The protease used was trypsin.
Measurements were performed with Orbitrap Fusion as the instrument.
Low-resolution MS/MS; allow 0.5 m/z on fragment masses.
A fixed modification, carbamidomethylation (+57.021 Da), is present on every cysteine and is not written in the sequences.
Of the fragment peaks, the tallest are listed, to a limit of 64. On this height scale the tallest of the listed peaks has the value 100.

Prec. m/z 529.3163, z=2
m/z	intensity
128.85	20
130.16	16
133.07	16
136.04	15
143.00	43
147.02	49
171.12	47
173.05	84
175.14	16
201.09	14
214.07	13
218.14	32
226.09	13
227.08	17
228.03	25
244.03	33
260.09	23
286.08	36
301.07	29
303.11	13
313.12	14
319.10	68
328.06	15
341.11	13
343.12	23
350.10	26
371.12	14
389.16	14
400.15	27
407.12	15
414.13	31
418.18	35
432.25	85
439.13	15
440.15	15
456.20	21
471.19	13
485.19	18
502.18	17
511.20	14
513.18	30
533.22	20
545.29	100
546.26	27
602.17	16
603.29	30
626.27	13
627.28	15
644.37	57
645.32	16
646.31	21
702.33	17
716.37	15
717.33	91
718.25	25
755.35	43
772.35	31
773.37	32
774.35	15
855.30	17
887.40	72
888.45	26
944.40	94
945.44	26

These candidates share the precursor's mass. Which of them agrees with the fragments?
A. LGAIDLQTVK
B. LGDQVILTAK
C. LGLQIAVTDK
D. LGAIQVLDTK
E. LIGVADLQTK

The peptide is LGDQVILTAK (B). Matched fragment ions of the b and y series: 4 for A, 14 for B, 7 for C, 4 for D and 5 for E.

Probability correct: 99%
Marked peaks:
147.02 → y1+
218.14 → y2+
319.10 → y3+
432.25 → y4+
545.29 → y5+
644.37 → y6+
772.35 → y7+
887.40 → y8+
944.40 → y9+
171.12 → b2+
286.08 → b3+
414.13 → b4+
513.18 → b5+
626.27 → b6+
201.09 → y2-NH3+
301.07 → y3-H2O+
143.00 → a2+
485.19 → a5+
546.26 → y5+ 13C
645.32 → y6+ 13C
888.45 → y8+ 13C
945.44 → y9+ 13C